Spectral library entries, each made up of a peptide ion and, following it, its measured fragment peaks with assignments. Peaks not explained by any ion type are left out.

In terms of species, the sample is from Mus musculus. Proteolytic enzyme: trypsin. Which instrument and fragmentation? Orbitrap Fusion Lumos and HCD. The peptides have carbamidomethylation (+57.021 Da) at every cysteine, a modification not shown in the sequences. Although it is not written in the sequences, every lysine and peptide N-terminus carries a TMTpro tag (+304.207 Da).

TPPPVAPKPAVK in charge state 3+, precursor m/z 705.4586
305.21/30 = intact tag
378.27/11 = a1
406.26/100 = b1
451.32/63 = y1
462.27/25 = PPPVA internal
530.36/11 = PK internal
538.02/12 = y10^3
624.42/60 = y6^2
659.94/22 = y7^2
718.48/69 = y4
758.00/21 = y9^2
797.52/12 = PVAPK internal
806.53/29 = y10^2
855.05/62 = y11^2
867.53/11 = b6
1247.84/20 = y6
Confidence in the match: high, 99%

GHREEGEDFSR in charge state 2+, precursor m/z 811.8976
175.12/28 = y1
245.13/10 = y2-17
409.22/100 = y3
524.25/12 = y4
607.79/11 = b8^2
710.31/22 = y6
802.90/37 = p-18^2
803.38/100 = p-17^2
839.36/17 = y7
1099.54/14 = b7
1214.57/78 = b8
Confidence in the match: high, 99%

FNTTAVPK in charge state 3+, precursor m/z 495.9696
274.69/36 = y2^2
305.21/11 = intact tag
451.32/35 = y1
452.28/21 = b1
548.37/100 = y2
566.33/22 = b2
649.36/9 = b3-18
667.37/12 = b3
750.41/20 = b4-18
768.42/17 = b4
811.46/6 = a5
821.45/9 = b5-18
839.46/30 = b5
Confidence in the match: high, 99%

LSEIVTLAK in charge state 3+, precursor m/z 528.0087
183.11/10 = VT-18 internal
187.14/19 = TL-28 internal
201.12/5 = VT internal
215.14/6 = TL internal
305.21/8 = intact tag
390.30/3 = a1
418.30/14 = b1
451.32/57 = y1
487.32/3 = b2-18
505.33/7 = b2
522.36/100 = y2
606.38/6 = a3
616.36/5 = b3-18
634.37/98 = b3
635.44/19 = y3
719.46/8 = y4-17
729.45/3 = b4-18
736.49/20 = y4
747.46/88 = b4
846.53/20 = b5
929.56/28 = b6-18
947.58/9 = b6
Confidence in the match: high, 99%

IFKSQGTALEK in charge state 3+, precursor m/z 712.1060
305.22/53 = intact tag
418.30/41 = b1
451.32/100 = y1
565.37/22 = b2
580.36/24 = y2
693.45/22 = y3
721.44/20 = b8^2
859.01/17 = y10^2
922.56/24 = y6
1137.65/18 = y8
Confidence in the match: high, 99%